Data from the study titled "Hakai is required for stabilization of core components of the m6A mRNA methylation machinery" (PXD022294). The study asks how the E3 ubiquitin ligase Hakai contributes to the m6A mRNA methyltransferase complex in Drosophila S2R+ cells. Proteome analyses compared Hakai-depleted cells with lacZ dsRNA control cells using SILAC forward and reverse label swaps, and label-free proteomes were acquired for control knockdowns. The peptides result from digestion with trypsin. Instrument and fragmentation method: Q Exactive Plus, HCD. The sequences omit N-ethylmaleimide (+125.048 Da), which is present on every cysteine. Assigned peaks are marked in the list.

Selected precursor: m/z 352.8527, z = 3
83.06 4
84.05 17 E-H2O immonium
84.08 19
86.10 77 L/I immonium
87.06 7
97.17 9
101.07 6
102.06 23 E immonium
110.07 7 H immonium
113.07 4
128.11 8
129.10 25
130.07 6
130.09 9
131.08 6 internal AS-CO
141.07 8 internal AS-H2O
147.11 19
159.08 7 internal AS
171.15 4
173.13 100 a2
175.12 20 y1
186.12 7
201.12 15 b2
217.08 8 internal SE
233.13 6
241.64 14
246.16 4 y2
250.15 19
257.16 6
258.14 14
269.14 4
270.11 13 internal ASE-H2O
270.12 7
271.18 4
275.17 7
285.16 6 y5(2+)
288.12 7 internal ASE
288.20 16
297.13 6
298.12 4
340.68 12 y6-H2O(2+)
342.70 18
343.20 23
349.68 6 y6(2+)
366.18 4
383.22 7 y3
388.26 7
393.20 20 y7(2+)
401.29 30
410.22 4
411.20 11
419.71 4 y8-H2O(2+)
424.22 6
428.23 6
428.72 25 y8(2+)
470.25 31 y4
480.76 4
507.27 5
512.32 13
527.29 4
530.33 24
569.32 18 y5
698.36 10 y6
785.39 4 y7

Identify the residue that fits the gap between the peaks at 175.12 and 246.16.
The gap equals 71.04 and corresponds to alanine (A), which has a residue mass of 71.04.

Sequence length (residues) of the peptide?
Residue count: 10.

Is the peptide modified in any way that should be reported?
Negative.

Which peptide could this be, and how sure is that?
SIASEVSHAR
Conf.: 0.99
Further peaks fit a co-eluting peptide: GKQNVEILR (3+, m/z 352.88): 186.12: b2; 288.20: y2; 401.29: y3; 428.23: b4; 527.29: b5; 530.33: y4